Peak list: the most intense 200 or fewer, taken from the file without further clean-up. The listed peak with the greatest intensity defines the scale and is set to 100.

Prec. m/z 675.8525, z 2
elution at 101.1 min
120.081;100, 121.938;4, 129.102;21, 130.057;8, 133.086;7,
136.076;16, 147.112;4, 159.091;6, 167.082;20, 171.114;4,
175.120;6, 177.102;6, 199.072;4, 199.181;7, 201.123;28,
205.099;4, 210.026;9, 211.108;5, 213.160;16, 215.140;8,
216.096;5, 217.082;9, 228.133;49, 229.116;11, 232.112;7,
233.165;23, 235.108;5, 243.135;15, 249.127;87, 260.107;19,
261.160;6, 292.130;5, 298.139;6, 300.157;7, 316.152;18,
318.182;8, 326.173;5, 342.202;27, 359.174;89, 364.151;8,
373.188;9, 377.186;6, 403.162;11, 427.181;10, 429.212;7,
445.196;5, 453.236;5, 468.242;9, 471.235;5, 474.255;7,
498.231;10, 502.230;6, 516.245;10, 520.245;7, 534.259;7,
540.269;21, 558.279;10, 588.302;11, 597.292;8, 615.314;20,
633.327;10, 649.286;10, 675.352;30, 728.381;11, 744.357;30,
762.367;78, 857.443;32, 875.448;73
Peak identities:
ion	m/z
y2	249.127
y3	377.186
b2	171.114
b3	318.182
b5	534.259
b6	633.327
b7	762.367
b8	875.448
y3-H2O	359.174
b5-H2O	516.245
b6-H2O	615.314
b7-H2O	744.357
b8-H2O	857.443
int GF-CO	177.102
int SE-H2O	199.072
int GF	205.099
int LV	213.160
int EL-CO	215.140
int SE	217.082
int VQ	228.133
int QM-CO	232.112
int FS	235.108
int EL	243.135
int QM	260.107
int GFS	292.130
int SEV-H2O	298.139
int SEV	316.152
int VEL	342.202
int FSE	364.151
int SEVE	445.196
F immonium	120.081
Peptide: LGFSEVELVQMV
Posterior probability: 99%
Other candidates: none
Modified residues: none
Mass error: +0.3 ppm
Cleavages seen: 8 of 11
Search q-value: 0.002
Source protein: Creatine kinase B-type (Ckb, Q04447)
Protein's organism: Mus musculus
Observed mass: 1349.690 Da
Cleavage: one end was not made by the enzyme
Stretches of unproven order: L1-G2, S4-E5, M11-V12

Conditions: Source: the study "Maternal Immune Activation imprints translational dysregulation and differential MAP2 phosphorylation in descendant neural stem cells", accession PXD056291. The sample was taken from Mus musculus. Recorded for this sample: material: neural stem cell line from fetal forebrain. Proteolysis was carried out with trypsin. The data come from Q Exactive.